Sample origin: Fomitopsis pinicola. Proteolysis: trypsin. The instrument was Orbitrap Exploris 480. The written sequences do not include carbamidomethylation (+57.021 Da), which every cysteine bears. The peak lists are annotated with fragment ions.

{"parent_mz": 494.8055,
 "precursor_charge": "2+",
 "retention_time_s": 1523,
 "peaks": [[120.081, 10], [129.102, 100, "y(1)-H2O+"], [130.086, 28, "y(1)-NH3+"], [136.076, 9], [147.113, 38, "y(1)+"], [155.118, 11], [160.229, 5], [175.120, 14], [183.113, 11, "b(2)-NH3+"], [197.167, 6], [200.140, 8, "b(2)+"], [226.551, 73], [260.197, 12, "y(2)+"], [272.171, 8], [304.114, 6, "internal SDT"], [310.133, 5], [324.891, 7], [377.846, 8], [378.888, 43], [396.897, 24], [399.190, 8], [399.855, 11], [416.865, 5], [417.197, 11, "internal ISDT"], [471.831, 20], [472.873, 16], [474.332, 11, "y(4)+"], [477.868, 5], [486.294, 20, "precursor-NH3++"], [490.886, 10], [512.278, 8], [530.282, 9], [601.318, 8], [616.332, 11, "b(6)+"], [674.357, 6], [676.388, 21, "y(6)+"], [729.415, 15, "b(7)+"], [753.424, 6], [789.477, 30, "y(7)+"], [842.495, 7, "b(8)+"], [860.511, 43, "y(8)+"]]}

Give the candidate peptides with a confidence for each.
KAISDTLLK [0.99]